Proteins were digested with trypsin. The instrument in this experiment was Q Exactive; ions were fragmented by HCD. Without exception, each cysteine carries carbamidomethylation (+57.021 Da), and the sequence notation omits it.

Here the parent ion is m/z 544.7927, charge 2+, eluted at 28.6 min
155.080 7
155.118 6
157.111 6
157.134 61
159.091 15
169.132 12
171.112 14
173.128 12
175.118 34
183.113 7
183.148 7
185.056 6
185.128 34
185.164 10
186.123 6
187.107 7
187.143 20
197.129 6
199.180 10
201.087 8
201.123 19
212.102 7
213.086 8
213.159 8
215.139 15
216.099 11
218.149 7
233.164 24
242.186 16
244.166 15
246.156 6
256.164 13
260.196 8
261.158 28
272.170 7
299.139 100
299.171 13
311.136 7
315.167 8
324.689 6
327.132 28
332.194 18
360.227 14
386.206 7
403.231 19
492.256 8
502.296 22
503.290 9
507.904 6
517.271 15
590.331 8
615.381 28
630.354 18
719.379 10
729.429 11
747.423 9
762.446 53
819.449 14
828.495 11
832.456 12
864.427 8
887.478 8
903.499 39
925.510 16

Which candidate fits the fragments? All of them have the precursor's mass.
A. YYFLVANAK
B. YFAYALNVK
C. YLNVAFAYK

A, sequence YYFLVANAK. Compare the matched b and y ions: 8 for A, 3 for B and 1 for C.

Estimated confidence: 0.99
Ions assigned:
* 218.149 = y2
* 332.194 = y3
* 403.231 = y4
* 502.296 = y5
* 615.381 = y6
* 762.446 = y7
* 925.510 = y8
* 327.132 = b2
* 201.123 = y2-NH3
* 315.167 = y3-NH3
* 386.206 = y4-NH3
* 299.139 = a2
* 360.227 = int FLV